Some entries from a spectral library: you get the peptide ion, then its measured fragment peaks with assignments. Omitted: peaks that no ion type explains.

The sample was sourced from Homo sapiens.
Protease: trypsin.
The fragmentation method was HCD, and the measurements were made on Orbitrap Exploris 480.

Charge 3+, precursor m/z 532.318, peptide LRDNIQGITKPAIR
158.092 6 y1-NH3
169.097 6 PA internal
175.119 15 y1
212.141 6 TK-H2O internal
228.650 8 y4++
230.150 19 TK internal
306.675 6 b5++
385.218 4 b3
390.705 5 b7-NH3++
399.214 7 b7++
439.267 5 y4-NH3
456.293 100 y4
499.261 24 b4
526.641 7 prec-NH3+++
584.380 24 y5
612.344 23 b5
685.436 63 y6
740.403 15 b6
769.424 8 a7
797.424 44 b7
855.539 37 y8
882.512 25 a8
910.502 22 b8
983.580 9 y9
1011.559 11 b9
Certainty: 99%

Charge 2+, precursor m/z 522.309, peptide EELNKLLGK
129.102 82 y1-H2O
130.086 28 y1-NH3
147.113 40 y1
186.124 22 y2-H2O
187.109 9 y2-NH3
204.134 100 y2
228.135 13 LN internal
231.097 50 a2
241.082 27 b2-H2O
243.146 14 NK internal
259.092 39 b2
317.218 43 y3
336.724 8 y6++
354.165 8 b3-H2O
356.229 12 LNK internal
393.266 15 y7++
430.303 27 y4
448.780 14 y8-H2O++
457.787 9 y8++
468.210 6 b4-H2O
469.313 17 LNKL internal
513.302 56 prec-H2O++
558.395 22 y5
596.301 7 b5-H2O
655.413 6 y6-NH3
672.440 46 y6
709.389 26 b6-H2O
727.393 9 b6
785.526 42 y7
822.471 8 b7-H2O
914.563 6 y8
Certainty: 99%